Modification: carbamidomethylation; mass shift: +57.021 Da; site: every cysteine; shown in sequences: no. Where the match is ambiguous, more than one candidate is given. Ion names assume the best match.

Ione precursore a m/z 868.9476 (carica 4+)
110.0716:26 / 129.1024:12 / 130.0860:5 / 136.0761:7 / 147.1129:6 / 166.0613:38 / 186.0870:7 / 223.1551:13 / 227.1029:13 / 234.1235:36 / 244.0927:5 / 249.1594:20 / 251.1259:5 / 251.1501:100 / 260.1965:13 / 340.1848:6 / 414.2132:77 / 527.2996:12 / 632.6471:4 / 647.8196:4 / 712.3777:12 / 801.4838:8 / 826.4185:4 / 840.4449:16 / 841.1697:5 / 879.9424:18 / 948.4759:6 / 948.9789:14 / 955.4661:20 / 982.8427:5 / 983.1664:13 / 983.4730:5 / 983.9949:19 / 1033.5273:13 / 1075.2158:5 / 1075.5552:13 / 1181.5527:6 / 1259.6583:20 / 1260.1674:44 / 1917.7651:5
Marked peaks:
y1 147.1129
y2 260.1965
y8 801.4838
y16++ 879.9424
y17++ 948.4759
y17+++ 632.6471
y18++ 983.9949
y19++ 1033.5273
y23++ 1259.6583
b2 251.1501
b3 414.2132
b4 527.2996
b6 712.3777
b7 826.4185
b8 955.4661
b10 1181.5527
b11++ 647.8196
y1-H2O 129.1024
y1-NH3 130.0860
a2 223.1551
int(GQ) 186.0870
int(EP) 227.1029
int(NE) 244.0927
int(PEL) 340.1848
immonium H 110.0716
immonium Y 136.0761
y23++ iso1 1260.1674
Match: IHYIGQNEPELLVAHAYTRYMGDLSGGQVLK, probability 0.99
PTMs: none; Chemical formula: C156H242N42O46S; Calculated monoisotopic mass: 3471.7609 Da; Explained intensity: 73%; Source protein: Heme oxygenase 2 (HMOX2, P30519); Residues: 138-168; Observed mass: 3471.761 Da

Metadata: The origin of the sample is Homo sapiens. The protease here was trypsin. The spectra were recorded with HCD fragmentation.